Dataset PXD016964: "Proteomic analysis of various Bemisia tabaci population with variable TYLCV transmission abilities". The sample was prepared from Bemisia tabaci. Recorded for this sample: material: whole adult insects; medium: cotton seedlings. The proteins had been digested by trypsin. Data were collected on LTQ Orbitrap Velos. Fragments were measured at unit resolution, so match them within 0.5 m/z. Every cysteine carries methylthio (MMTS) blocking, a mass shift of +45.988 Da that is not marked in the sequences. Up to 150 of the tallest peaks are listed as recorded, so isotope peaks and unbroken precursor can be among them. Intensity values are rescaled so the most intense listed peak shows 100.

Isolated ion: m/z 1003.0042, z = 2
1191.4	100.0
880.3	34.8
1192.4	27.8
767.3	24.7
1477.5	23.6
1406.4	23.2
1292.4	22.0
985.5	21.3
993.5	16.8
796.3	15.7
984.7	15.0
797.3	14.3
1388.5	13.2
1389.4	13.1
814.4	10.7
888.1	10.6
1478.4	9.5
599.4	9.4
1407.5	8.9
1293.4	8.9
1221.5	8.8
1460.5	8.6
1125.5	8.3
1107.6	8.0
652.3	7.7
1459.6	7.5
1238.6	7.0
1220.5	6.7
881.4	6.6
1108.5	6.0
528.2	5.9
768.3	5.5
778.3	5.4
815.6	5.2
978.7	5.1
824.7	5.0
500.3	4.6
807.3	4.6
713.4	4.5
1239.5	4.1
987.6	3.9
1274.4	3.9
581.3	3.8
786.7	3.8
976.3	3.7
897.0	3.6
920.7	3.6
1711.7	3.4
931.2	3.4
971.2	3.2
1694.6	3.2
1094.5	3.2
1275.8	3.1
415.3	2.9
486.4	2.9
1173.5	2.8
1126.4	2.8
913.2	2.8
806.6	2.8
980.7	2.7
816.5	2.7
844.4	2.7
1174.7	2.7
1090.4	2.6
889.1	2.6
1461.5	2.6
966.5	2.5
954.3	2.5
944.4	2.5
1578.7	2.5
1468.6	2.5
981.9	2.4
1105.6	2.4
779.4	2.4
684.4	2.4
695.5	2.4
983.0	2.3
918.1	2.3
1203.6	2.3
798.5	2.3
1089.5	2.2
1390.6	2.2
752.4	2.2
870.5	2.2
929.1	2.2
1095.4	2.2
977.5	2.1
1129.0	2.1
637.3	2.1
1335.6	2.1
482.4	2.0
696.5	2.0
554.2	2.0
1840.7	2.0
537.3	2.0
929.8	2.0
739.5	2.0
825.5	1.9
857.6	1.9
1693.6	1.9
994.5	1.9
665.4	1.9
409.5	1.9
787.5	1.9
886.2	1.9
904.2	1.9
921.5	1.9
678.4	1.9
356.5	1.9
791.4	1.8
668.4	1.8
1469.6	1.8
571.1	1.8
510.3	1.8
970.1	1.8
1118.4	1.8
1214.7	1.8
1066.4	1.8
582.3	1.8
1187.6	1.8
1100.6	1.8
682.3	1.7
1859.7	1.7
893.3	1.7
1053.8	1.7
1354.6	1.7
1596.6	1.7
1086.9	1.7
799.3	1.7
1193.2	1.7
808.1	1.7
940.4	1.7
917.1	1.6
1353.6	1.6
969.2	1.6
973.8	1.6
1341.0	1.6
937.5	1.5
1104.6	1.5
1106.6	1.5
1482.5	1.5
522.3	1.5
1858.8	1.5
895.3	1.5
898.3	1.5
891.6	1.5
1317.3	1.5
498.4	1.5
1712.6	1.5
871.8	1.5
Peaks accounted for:
* 652.3 = y5
* 767.3 = y6
* 880.3 = y7
* 993.5 = y8
* 1094.5 = y9
* 1191.4 = y10
* 1292.4 = y11
* 1406.4 = y12
* 1477.5 = y13
* 897.0 = y16^2+
* 528.2 = b5
* 599.4 = b6
* 713.4 = b7
* 814.4 = b8
* 1125.5 = b11
* 1238.6 = b12
* 1468.6 = b14
* 1711.7 = b16
* 976.3 = y8-17
* 1173.5 = y10-18
* 1388.5 = y12-18
* 1459.6 = y13-18
* 1460.5 = y13-17
* 888.1 = y16-18^2+
* 581.3 = b6-18
* 796.3 = b8-18
* 1107.6 = b11-18
* 1220.5 = b12-18
* 1221.5 = b12-17
* 1335.6 = b13-18
* 1578.7 = b15-18
* 1840.7 = b17-18
* 500.3 = a5
* 582.3 = b6-18 isotope
* 768.3 = y6 isotope
* 881.4 = y7 isotope
* 977.5 = y8-17 isotope
* 1095.4 = y9 isotope
* 1126.4 = b11 isotope
* 1174.7 = y10-18 isotope
* 1192.4 = y10 isotope
* 1239.5 = b12 isotope
* 1293.4 = y11 isotope
* 1389.4 = y12-18 isotope
* 1407.5 = y12 isotope
* 1461.5 = y13-17 isotope
* 1469.6 = b14 isotope
* 1478.4 = y13 isotope
* 1712.6 = b16 isotope
Leading candidate: VLSDIANTPTIIDDQDFK
Confidence: very likely, 90%
Modifications: none
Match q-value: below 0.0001
Source protein: Laminin subunit gamma-2 (BEMITA_LOCUS5419, A0A9P0G4M0)
Position in protein: 750-767